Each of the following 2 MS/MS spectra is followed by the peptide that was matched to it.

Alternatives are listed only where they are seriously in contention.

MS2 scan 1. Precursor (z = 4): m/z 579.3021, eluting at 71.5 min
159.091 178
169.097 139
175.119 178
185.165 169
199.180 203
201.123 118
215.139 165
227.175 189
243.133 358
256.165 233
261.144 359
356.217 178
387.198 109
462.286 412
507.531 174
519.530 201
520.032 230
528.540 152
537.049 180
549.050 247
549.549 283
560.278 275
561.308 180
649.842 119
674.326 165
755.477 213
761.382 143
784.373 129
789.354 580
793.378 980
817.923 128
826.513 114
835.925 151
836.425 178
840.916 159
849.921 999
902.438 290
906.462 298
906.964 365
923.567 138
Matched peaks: 243.133 y2-H2O | 261.144 y2 | 356.217 ILE internal | 649.842 b11++ | 784.373 b14-H2O++ | 793.378 b14++ | 840.916 b15-H2O++ | 849.921 b15++ | 906.462 b16++ | 906.964 b16++ M+1
Best match: KVHVTKDM(ox)TLEGDDLILEIE, fairly high, 90%

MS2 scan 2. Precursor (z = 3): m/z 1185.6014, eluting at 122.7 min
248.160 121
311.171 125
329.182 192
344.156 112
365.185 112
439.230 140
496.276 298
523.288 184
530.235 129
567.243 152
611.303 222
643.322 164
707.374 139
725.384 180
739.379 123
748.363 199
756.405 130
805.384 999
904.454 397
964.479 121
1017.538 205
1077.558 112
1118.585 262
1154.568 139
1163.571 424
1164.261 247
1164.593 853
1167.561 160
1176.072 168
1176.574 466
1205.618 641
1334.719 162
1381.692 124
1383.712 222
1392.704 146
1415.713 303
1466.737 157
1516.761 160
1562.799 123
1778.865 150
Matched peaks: 365.185 y3 | 496.276 PVTTP internal | 523.288 b5 | 567.243 y5 | 707.374 b7-H2O | 725.384 b7 | 964.479 y9 | 1077.558 y10 | 1176.574 b11-NH3 | 1381.692 b27++ | 1383.712 y27-CH4SO++ | 1392.704 b13 | 1415.713 y27++ | 1516.761 y29++ | 1562.799 b15 | 1778.865 y17
Best match: (pyro)-QSKPVTTPEEIAQVATISANGDKEIGNIISDAM(ox)K, fairly high, 90%

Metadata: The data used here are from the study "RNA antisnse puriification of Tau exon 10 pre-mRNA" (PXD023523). The sample is from Homo sapiens. Protein cleavage by trypsin. Instrument used: Q Exactive HF. Fragmentation used: HCD.